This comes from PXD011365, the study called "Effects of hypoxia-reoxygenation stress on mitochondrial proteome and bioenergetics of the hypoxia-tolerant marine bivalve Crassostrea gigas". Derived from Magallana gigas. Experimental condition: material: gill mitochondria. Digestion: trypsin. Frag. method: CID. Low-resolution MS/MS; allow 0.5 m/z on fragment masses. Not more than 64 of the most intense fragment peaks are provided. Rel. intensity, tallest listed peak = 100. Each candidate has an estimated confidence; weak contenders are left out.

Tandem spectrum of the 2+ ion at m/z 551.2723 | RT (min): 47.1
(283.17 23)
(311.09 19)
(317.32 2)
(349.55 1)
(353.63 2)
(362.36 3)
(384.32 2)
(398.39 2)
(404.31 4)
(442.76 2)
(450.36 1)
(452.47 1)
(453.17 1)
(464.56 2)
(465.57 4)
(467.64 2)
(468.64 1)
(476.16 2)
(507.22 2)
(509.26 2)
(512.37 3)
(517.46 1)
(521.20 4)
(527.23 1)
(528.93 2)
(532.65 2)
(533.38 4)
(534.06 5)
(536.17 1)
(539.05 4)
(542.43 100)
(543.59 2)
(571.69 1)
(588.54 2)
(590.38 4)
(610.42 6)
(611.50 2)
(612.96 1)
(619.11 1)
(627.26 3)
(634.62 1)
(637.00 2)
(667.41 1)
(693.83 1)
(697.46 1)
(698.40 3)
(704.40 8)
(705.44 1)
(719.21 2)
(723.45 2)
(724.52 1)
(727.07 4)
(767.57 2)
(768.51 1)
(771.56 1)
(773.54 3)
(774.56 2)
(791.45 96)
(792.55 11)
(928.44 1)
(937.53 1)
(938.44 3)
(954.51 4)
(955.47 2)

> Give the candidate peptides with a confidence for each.
FYSNWSGLK
Certainty: 0.99

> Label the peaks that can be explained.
{"283.17": "a2", "311.09": "b2", "404.31": "y4", "512.37": "b4", "542.43": "p-H2O++", "590.38": "y5", "698.40": "b5", "704.40": "y6", "705.44": "y6 isotope", "791.45": "y7", "792.55": "y7 isotope", "938.44": "b8-NH3", "954.51": "y8"}

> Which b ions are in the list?
b2, b4 and b5.

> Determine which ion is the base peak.
m/z 542.43 is assigned as p-H2O++, that is, the whole peptide after loss of water.

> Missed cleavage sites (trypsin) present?
No missed sites.